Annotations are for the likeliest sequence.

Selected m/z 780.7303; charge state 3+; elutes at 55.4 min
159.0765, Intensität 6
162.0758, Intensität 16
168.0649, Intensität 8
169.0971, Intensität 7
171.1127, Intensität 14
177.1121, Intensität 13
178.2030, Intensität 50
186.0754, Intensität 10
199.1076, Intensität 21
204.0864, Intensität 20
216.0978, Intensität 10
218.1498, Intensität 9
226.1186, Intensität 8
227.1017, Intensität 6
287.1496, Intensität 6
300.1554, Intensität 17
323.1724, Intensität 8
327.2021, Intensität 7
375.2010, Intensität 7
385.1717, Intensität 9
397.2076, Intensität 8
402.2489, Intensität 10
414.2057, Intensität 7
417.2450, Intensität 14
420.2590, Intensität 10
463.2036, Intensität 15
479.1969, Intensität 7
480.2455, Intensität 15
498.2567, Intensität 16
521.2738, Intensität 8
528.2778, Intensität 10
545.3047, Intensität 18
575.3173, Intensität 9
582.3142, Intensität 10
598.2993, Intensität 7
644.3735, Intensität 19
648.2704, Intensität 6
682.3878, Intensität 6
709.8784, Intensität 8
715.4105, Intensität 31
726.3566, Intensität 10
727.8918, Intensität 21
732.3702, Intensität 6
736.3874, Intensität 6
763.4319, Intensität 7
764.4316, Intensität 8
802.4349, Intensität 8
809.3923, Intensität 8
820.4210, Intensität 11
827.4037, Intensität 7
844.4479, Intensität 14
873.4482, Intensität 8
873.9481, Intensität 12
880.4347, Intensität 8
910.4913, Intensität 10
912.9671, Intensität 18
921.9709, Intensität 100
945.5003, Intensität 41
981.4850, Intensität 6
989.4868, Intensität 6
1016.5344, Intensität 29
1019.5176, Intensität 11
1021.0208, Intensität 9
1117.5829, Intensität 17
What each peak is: 921.9709 = y17^2, 945.5003 = y9, 715.4105 = y7, 1016.5344 = y10, 199.1076 = internal PT, 644.3735 = y6, 912.9671 = y17-H2O^2, 545.3047 = y5, 1117.5829 = y11, 300.1554 = b3, 498.2567 = b5, 480.2455 = b5-H2O, 417.2450 = y4, 171.1127 = internal AV, 844.4479 = y8, 873.9481 = y16^2+i, 820.4210 = b8, 528.2778 = y5-NH3, 726.3566 = internal PPQFQQ, 1021.0208 = y19^2, 218.1498 = y2, 226.1186 = internal PQ, 521.2738 = internal PTPPQ, 873.4482 = y16^2, 323.1724 = internal PPQ, 397.2076 = b4, 598.2993 = internal PPQFQ, 159.0765 = a2
Call: ADLPTPPQFQQTATEAVQAQAK
Confidence in the match: 99%
Modifications: none
Calculated mass: 2339.1757 Da
Mass error: -2.8 ppm
Share of listed intensity explained: 57%
Taxon: Physcomitrium patens
Measured neutral mass: 2339.169 Da
Stretches of unproven order: A1-L3, P7-Q8, F9-Q11, A19-Q20, A21-K22

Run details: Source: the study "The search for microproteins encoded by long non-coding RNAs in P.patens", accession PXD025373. Sample: Physcomitrium patens. Peptidomic mass spectrometry of the moss Physcomitrella patens was used to validate translation of small open reading frames predicted in long non-coding RNAs. Conditions of this sample: material: gametophore; extract: endogenous peptides. The peptides went into the measurement without being digested by a protease. Note that the data were acquired on Q Exactive HF with HCD fragmentation.